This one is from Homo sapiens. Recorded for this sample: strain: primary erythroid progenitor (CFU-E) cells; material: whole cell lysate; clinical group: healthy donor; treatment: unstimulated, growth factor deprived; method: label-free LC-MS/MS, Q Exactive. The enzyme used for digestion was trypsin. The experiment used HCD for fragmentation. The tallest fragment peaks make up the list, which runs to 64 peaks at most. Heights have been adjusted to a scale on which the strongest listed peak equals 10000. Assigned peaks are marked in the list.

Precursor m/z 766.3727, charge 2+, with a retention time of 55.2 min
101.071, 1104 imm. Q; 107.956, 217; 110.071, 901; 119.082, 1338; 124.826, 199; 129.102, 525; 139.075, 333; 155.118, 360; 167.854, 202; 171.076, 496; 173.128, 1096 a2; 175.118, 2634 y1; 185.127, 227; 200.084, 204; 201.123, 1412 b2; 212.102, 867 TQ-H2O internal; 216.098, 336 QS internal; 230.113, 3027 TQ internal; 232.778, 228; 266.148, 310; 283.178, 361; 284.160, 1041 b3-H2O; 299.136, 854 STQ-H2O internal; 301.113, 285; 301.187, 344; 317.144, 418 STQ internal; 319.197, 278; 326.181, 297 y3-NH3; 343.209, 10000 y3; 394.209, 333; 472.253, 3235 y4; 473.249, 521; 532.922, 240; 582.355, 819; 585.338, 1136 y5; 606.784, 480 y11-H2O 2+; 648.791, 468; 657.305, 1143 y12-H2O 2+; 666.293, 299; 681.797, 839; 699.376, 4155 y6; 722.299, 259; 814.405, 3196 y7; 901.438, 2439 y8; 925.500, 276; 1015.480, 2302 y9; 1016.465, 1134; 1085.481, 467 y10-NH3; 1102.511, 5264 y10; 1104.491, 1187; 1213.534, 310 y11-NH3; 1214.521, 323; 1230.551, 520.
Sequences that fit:
- LSTQSNSN(deam)NIEPAR - very likely, 95%
Modified residues: deamidation on N8; Elemental formula: C61H102N20O26; Error: +2.2 ppm; Intensity explained: 77%; Bonds covered: 10 of 13; Organism: Homo sapiens; Precursor neutral mass: 1530.731 Da; Order not shown by the fragments: L1-S2, T3-Q4, P12-A13